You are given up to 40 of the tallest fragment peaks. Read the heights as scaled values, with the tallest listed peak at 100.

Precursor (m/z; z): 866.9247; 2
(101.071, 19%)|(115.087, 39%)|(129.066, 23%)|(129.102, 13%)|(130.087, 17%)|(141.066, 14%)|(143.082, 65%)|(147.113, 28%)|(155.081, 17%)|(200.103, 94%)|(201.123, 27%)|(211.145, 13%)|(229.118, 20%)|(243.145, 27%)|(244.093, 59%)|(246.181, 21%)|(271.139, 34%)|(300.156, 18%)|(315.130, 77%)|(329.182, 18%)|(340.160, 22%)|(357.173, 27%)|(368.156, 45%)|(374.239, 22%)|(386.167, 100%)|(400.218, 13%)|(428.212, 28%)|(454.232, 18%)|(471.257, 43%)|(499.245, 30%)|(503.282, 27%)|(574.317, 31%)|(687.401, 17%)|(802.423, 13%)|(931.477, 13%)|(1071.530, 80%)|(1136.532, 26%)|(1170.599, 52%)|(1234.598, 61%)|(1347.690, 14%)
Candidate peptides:
  AAGADIVGM[Oxidation]EDLAEQVK: 99%
Mods: oxidation on M9; Molecular formula: C72H121N19O28S; Calculated mass: 1731.8349 Da; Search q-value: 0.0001; From protein: Large ribosomal subunit protein uL1 (rplA, Q0K603); Position in protein: 89-105; Precursor neutral mass: 1731.835 Da
What each peak is:
  386.167 b5+
  200.103 b3+
  1071.530 y10-CH4SO+
  315.130 int AGAD
  143.082 b2+
  1234.598 y11+
  244.093 int GAD
  1170.599 y11-CH4SO+
  368.156 b5-H2O+
  471.257 a6+
  115.087 a2+
  271.139 b4+
  574.317 y5+
  499.245 b6+
  147.113 y1+
  428.212 int AEQV
  503.282 y4+
  243.145 a4+
  201.123 int DI-CO
  129.066 int AG
  374.239 y3+
  246.181 y2+
  229.118 int DI
  101.071 Imm-Q
  300.156 int ADI
  687.401 y6+
  130.087 y1-NH3+
  1347.690 y12+
  129.102 y1-H2O+
  802.423 y7+
  931.477 y8+

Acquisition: The biological source of the sample is Cupriavidus necator H16. Promoter pull-down assays with crude protein extracts of a Ralstonia eutropha (Cupriavidus necator) H16-derived PHA copolymer-producing strain were used to find putative transcriptional regulators of the phasin gene phaP1 and the depolymerase genes phaZ3 and phaZ5. Extracts came from the growth phase (24 h, basal PHA) and the PHA-accumulation phase (72 h) on canola oil. Conditions of this sample: strain: Re2058/pCB113 (derived from H16); material: promoter pull-down eluate from crude protein extract; medium: mineral salts medium with canola oil and urea; treatment: promoter DNA pull-down. enzyme=trypsin. MS/MS acquired on Q Exactive HF. Multiply charged fragments may be listed at their singly charged m/z, since the data were charge-deconvoluted.